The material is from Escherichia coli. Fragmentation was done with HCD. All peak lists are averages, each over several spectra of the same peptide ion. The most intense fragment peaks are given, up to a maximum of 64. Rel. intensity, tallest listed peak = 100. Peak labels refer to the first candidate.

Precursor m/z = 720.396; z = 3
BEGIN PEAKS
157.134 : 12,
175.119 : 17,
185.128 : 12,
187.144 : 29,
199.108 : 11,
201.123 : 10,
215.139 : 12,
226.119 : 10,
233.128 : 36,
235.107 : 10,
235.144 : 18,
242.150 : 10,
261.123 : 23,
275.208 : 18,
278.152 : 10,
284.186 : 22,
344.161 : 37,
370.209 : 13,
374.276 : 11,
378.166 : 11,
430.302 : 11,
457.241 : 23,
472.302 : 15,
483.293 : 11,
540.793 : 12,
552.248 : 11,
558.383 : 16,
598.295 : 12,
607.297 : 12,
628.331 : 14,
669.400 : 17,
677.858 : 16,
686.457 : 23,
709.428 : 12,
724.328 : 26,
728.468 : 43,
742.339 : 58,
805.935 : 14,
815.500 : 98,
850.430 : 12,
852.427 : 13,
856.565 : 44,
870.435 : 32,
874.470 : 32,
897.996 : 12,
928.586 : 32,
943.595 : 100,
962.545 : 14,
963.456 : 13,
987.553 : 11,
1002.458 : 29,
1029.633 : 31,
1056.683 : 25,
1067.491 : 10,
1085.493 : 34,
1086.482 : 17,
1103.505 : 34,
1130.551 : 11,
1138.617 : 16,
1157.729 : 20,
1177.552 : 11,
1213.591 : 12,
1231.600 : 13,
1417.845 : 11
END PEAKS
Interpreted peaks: 275.208 = y2, 370.209 = int. GIQA, 374.276 = y3, 472.302 = y9^2, 686.457 = y6, 709.428 = y13^2, 724.328 = b6-18, 742.339 = b6, 856.565 = y8, 943.595 = y9, 1002.458 = b8, 1056.683 = y10, 1085.493 = b9-18, 1086.482 = b9-17, 1103.505 = b9, 1157.729 = y11, 1417.845 = y13
Suggested sequence: KYDFSTPYTISGIQALVKK
Assignment confidence: 99%
Modified residues: none
Elemental formula: C101H159N23O29
Theoretical neutral mass: 2158.1674 Da
Explained intensity: 36%
Protein's organism: Escherichia coli
Order taken from the database: K1-T6, P7-Y8, G12-I13, Q14-L16